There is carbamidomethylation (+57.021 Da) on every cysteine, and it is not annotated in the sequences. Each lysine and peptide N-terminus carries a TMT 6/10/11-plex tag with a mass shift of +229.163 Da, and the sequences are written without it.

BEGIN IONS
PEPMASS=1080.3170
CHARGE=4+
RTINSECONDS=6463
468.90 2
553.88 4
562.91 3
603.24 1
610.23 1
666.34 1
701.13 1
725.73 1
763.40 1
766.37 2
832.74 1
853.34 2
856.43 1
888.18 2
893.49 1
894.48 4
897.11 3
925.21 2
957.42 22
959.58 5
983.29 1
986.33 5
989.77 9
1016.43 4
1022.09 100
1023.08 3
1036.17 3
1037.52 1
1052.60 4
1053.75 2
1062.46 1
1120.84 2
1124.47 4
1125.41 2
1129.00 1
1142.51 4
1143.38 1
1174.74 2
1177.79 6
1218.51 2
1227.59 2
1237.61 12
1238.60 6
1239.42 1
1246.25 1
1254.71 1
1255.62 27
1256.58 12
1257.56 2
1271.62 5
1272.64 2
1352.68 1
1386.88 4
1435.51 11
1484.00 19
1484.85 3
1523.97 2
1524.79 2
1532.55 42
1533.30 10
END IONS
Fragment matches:
y9 959.58
y19^2 986.33
y23^2 1177.79
y27^2 1386.88
y28^2 +P 1435.51
y28^3 957.42
y29^2 +P 1484.00
y29^3 989.77
y30^2 +P 1532.55
y30^3 1022.09
b9 1142.51
b10 +L 1255.62
b9-H2O 1124.47
b9-H2O+i 1125.41
b9+i 1143.38
b10+i 1256.58
Likeliest peptide: GQTSYSTTSLPPPPPSHPASQPPLPASHPSQPPVPSLPPR
Confidence: 90%
Elemental formula: C192[13C]4H302N51[15N]O58 | Calculated mass: 4317.2385 Da | Matched intensity: 71% | Cleavages seen: 8 of 39 | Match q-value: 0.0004 | Protein's organism: Homo sapiens | Measured neutral mass: 4317.239 Da | Residues the ladder does not order: G1-S9, P14-H17, P18-Q21, P22-Q31, P32-R40

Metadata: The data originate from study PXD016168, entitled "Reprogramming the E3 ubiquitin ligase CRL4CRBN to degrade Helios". The sample is from Homo sapiens. The sample: run type: fraction series; strain: Jurkat; material: cells; health: T-cell acute lymphoblastic leukemia cell line; time: 4 hours; tmt channels: vehicle (DMSO) x3, ALV1 1 µM, ALV2 1 µM; fraction: 2. Cleavage enzyme: trypsin. Run on Orbitrap Fusion Lumos, fragmented with CID. Fragment m/z values are accurate only to about 0.5.